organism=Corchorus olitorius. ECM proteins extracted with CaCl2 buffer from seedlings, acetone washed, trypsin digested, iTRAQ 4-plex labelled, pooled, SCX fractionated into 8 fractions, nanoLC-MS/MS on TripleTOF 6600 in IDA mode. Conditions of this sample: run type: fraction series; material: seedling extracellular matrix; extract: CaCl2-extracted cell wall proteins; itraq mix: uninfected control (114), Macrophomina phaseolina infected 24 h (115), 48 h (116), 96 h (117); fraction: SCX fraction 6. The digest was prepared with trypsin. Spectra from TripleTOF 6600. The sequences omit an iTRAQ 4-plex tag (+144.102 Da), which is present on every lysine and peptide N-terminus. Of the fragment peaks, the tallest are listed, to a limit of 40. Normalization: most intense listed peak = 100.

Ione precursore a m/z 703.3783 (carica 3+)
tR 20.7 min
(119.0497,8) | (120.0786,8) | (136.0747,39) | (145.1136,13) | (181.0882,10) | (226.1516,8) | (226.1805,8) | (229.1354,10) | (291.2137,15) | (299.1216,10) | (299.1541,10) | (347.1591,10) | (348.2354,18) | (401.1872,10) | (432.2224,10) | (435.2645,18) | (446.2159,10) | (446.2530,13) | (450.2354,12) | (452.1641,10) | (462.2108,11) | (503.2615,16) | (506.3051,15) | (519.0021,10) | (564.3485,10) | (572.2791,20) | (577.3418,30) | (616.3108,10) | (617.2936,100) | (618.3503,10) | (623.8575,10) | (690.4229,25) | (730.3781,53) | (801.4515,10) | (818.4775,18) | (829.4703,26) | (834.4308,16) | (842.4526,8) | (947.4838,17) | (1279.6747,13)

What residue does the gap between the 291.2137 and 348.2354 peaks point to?
The step is 57.0217; glycine (G) has residue mass 57.0215 and matches it.

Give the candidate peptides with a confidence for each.
1) SDVGNLVPSNYQLAASGK | confident

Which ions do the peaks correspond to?
136.0747 [imm. Y], 291.2137 [y1], 347.1591 [b2], 348.2354 [y2], 435.2645 [y3], 503.2615 [b4], 506.3051 [y4], 577.3418 [y5], 617.2936 [b5], 690.4229 [y6], 730.3781 [b6], 801.4515 [y7-NH3], 818.4775 [y7], 829.4703 [b7], 1279.6747 [y11]